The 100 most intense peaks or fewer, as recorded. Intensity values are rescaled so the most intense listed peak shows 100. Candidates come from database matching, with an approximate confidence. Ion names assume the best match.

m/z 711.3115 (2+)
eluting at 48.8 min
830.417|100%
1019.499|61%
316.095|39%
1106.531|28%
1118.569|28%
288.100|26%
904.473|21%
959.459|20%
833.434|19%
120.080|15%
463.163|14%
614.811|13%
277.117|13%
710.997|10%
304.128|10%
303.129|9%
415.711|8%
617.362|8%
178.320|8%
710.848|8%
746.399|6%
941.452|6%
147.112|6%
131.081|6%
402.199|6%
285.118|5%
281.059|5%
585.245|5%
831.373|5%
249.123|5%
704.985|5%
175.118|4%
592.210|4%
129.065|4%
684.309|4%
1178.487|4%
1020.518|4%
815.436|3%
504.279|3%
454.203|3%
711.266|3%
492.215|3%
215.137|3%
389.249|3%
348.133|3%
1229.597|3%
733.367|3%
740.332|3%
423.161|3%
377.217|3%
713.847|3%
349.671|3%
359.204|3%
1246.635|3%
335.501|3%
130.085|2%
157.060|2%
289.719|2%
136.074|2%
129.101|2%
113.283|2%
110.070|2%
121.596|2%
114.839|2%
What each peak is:
147.112,y1
377.217,y3
733.367,y6
830.417,y7
415.711,y7^2
959.459,y8
1106.531,y9
316.095,b2
463.163,b3
592.210,b4
129.101,y1-18
130.085,y1-17
941.452,y8-18
288.100,a2
249.123,int. FE-28
277.117,int. FE
454.203,int. PNNQ
585.245,int. PNNQM
684.309,int. PNNQMV
120.080,immonium F
Sequence: SC(nem)FEPNNQMVK, 0.99
Intensity explained: 50% | Cleavage: one end was not made by the enzyme | Residues whose order the peaks leave open: S1-C2, N6-Q8, M9-V10

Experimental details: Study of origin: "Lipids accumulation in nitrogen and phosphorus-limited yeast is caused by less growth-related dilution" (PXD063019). Organisms in this study: Yarrowia lipolytica and Rhodotorula toruloides. Experimental condition: strain: IFO0880; material: cells; method: label-free data-dependent acquisition, Orbitrap Fusion Lumos. Digested with trypsin. Spectra were acquired by HCD fragmentation.